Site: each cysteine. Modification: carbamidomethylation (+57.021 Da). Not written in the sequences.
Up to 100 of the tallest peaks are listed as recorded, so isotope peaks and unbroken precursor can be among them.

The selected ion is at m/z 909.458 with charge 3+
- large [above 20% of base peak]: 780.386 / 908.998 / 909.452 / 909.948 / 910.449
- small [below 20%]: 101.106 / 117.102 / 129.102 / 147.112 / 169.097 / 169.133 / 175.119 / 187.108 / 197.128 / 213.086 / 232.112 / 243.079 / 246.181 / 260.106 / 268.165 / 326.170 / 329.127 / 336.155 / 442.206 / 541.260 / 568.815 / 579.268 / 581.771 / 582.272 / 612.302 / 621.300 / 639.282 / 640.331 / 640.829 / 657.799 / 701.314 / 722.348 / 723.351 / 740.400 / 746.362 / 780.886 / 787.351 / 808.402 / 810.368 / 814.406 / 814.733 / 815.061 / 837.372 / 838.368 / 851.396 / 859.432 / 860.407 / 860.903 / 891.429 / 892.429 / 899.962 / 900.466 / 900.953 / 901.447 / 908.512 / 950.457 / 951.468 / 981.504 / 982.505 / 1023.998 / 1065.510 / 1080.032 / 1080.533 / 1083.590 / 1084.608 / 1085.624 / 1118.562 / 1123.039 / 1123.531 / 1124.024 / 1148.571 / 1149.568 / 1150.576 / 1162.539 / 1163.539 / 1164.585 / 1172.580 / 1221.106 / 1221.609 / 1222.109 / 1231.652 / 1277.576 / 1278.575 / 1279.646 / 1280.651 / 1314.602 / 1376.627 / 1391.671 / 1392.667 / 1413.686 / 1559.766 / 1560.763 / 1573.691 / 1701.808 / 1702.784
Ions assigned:
169.097 → b(2)-H2O
175.119 → y(1)
187.108 → b(2)
268.165 → b(3)-H2O
326.170 → int. PDI
541.260 → int. PVSQE
581.771 → y(10) 2+
582.272 → y(10) 2+ isotope
612.302 → int. PVSQEA
621.300 → y(5)
639.282 → y(11) 2+
722.348 → y(6)
723.351 → y(6) isotope
814.406 → y(22) 3+
814.733 → y(22) 3+ isotope
815.061 → y(22) 3+ 2nd isotope
837.372 → y(7)
851.396 → y(15) 2+
909.452 → prec 3+
950.457 → y(8)
951.468 → y(8) isotope
1123.039 → y(20) 2+
1123.531 → y(20) 2+ isotope
1124.024 → y(20) 2+ 2nd isotope
1162.539 → y(10)
1163.539 → y(10) isotope
1172.580 → y(21) 2+
1221.106 → y(22) 2+
1221.609 → y(22) 2+ isotope
1222.109 → y(22) 2+ 2nd isotope
1277.576 → y(11)
1278.575 → y(11) isotope
1376.627 → y(12)
1701.808 → y(15)
Peptide: VSVPVSQEAKPDIVDPDIDTPEGYR
Estimated probability: 99%
Mods: none | Explained intensity: 38% | Backbone bonds with an ion: 13 of 24 | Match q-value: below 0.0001 | Precursor neutral mass: 2725.352 Da | Residues whose order the peaks leave open: V1-S2, S6-K10, P11-I13, P16-D17, P21-Y24

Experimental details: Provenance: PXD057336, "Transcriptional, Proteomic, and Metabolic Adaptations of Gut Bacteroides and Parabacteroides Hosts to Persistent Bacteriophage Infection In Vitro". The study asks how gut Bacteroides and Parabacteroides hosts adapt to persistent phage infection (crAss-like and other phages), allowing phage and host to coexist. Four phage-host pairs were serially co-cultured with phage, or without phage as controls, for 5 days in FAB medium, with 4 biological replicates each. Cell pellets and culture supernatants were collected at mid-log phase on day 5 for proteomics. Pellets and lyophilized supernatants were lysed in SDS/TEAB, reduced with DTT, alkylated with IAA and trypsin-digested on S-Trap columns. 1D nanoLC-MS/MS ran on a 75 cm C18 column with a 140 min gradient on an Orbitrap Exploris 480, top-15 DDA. The digest was prepared with trypsin. For these measurements the instrument was Orbitrap Exploris 480 and fragmentation was done by HCD.